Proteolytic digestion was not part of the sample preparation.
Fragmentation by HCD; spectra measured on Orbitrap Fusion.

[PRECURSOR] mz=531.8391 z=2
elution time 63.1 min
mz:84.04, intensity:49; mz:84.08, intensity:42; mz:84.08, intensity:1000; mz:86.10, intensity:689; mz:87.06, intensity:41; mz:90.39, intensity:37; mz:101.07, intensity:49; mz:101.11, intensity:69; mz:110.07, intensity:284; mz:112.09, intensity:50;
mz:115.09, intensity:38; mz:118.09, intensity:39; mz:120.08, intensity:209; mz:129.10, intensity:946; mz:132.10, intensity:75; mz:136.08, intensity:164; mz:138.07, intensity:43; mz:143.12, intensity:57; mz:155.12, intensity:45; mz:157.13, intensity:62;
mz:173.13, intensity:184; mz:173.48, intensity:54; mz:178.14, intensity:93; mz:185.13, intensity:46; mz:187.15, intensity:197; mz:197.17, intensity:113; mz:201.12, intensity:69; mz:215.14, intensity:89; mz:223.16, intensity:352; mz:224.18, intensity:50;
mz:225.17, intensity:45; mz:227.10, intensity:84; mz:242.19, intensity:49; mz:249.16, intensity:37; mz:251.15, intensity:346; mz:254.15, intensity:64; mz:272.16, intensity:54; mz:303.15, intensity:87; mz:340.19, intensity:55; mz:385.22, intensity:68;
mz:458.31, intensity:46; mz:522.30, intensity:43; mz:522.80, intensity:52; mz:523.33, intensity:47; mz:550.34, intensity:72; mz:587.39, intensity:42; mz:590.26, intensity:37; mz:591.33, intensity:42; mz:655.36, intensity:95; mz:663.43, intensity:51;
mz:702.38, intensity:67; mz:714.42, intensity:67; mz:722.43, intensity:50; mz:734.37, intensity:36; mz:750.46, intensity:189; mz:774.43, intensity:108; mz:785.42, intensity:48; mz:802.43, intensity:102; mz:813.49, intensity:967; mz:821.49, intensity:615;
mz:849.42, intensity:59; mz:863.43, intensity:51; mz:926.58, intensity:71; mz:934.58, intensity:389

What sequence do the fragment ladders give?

The precursor is at m/z 531.8391, its charge is 2+, and its neutral mass is 1061.664 Da.

y fragments, read from the C-terminus, starting with one water and one proton (19.018):
y1 118.09: +99.07 = V
y 550.34: +432.25 = a gap (residues unknown)
y 663.43: +113.09 = L/I
y 750.46: +87.03 = S
y 821.49: +71.03 = A
y 934.58: +113.09 = L/I
Taking the last y ion from MH+ leaves 128.09 = K

Result: KLASL[432.25 Da]V, incomplete where a mass is shown. L is written for L/I.

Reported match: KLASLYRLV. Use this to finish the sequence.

Gap 432.25 -> YRL (432.249)
Calculated mass 1061.660 Da; observed 1061.664 Da.

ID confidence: almost certain, 99%
Explained peaks: 84.08 -> K-NH3 immonium | 86.10 -> L/I immonium | 101.11 -> a1 | 112.09 -> R-NH3 immonium | 118.09 -> y1 | 136.08 -> Y immonium | 224.18 -> b2-H2O | 242.19 -> b2 | 254.15 -> int LAS-H2O | 272.16 -> int LAS | 523.33 -> parent-NH3++ | 550.34 -> y4 | 663.43 -> y5 | 750.46 -> y6 | 821.49 -> y7 | 934.58 -> y8